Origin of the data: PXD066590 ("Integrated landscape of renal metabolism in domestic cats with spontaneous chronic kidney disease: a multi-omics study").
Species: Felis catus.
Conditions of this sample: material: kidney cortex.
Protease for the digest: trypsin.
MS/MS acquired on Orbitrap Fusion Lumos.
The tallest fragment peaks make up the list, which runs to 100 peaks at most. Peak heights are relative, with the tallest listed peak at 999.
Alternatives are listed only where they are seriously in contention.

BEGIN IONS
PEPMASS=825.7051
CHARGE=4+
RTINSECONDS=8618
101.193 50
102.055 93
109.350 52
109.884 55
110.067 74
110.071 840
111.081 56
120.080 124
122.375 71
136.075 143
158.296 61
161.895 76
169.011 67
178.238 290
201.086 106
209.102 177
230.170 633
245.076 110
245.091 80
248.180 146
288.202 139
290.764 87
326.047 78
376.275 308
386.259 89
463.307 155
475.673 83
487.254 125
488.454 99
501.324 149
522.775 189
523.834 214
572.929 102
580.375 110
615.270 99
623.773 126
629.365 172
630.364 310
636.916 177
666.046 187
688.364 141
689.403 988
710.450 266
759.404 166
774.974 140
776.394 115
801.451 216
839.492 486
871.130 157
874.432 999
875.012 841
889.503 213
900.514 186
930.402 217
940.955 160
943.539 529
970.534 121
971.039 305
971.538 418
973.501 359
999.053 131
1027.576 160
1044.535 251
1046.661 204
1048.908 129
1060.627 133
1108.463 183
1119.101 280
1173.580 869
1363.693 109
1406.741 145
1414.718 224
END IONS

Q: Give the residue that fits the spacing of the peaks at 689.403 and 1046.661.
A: A residue mass of 357.258, that of lysine (K) with a TMT 6/10/11-plex tag, matches the observed gap of 357.258.

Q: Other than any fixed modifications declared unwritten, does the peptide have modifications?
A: Yes. Mods: a TMT 6/10/11-plex tag on the N-terminus, a TMT 6/10/11-plex tag on K19 and a TMT 6/10/11-plex tag on K23.

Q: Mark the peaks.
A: 376.28 y(1) +K(tmt), 463.31 y(2) +S, 689.40 y(4) +PE, 1046.66 y(5) +K(tmt), 523.83 y(5)²⁺, 580.38 y(6)²⁺ +I, 636.92 y(7)²⁺ +L, 710.45 y(8)²⁺ +F, 774.97 y(9)²⁺ +E, 839.49 y(10)²⁺ +E, 875.01 y(11)²⁺ +A, 943.54 y(12)²⁺ +H, 629.37 y(12)³⁺, 501.32 b(3) +(tmt)-SLA, 630.36 b(4) +E, 759.40 b(5) +E, 874.43 b(6) +D, 973.50 b(7) +V, 1044.54 b(8) +A, 1173.58 b(9) +E, 1414.72 b(11) +IQ, 776.39 b(12)²⁺ +H, 940.96 b(15)²⁺ +AEE, 871.13 b(19)³⁺, 999.05 y(13)-NH3²⁺, 201.09 int AE, 209.10 int HA, 245.08 int ED, 102.06 imm(E), 110.07 imm(H), 120.08 imm(F), 230.17 whole tag

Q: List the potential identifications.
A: (tmt)-SLAEEDVAEIQHAEEFLIK(tmt)PESK(tmt) (prob. 99%)